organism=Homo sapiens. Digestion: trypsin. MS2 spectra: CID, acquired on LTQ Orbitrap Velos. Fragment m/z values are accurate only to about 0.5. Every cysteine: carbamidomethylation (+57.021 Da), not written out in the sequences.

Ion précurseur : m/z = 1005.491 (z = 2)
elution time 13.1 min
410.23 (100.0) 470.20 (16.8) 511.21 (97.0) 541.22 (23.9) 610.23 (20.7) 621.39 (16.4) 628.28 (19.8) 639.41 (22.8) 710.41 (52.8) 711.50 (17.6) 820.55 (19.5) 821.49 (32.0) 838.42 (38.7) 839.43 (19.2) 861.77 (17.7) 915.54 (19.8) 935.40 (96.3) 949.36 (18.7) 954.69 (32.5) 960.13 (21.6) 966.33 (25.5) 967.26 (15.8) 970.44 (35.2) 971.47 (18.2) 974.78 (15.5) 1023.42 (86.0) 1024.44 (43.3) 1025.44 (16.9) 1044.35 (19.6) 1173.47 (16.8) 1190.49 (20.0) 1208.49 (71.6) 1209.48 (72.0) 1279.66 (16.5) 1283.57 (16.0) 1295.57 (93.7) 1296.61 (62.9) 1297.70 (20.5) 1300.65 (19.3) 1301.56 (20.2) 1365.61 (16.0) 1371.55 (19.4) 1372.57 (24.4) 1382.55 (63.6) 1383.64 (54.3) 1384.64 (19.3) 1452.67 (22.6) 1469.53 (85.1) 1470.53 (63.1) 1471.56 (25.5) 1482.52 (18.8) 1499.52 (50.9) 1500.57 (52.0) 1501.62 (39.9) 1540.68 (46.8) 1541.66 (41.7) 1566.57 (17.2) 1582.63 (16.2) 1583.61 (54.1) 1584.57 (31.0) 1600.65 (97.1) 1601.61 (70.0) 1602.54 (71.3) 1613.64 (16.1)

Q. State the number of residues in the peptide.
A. It has 21 residues.

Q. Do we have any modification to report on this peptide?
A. Yep: a heavy SILAC label on K21.

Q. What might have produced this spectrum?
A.
- AAQQAASSSGQGQQAQTPTGK[+8.0142] 0.99

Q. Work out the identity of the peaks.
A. 410.23 -> y4; 470.20 -> b5; 511.21 -> y5; 541.22 -> b6; 610.23 -> b7-H2O; 628.28 -> b7; 639.41 -> y6 or y13-H2O 2+; 710.41 -> y7; 711.50 -> y7 M+1; 838.42 -> y8; 839.43 -> y8 M+1; 949.36 -> y9-NH3; 966.33 -> y9; 967.26 -> y9 M+1; 970.44 -> y20 2+ or b11-NH3; 1023.42 -> y10; 1024.44 -> y10 M+1; 1044.35 -> b12; 1190.49 -> y12-H2O; 1208.49 -> y12; 1283.57 -> b14-NH3; 1295.57 -> y13; 1296.61 -> y13 M+1; 1300.65 -> b14; 1365.61 -> y14-NH3; 1371.55 -> b15; 1382.55 -> y14; 1383.64 -> y14 M+1; 1452.67 -> y15-NH3; 1469.53 -> y15; 1470.53 -> y15 M+1; 1482.52 -> b16-NH3; 1499.52 -> b16; 1500.57 -> b16 M+1; 1540.68 -> y16; 1541.66 -> y16 M+1; 1582.63 -> b17-H2O; 1583.61 -> b17-NH3; 1584.57 -> b17-NH3 M+1; 1600.65 -> b17; 1601.61 -> b17 M+1

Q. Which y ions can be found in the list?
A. y4, y5, y7, y8, y9, y10, y12, y13, y14, y15 and y16.

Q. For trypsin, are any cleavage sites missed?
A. Zero.

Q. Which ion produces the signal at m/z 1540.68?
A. The m/z 1540.68 peak is y16, meaning the last 16 residues (ASSSGQGQQAQTPTGK), charge 1+.

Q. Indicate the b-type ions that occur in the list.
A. b5, b6, b7, b12, b14, b15, b16 and b17.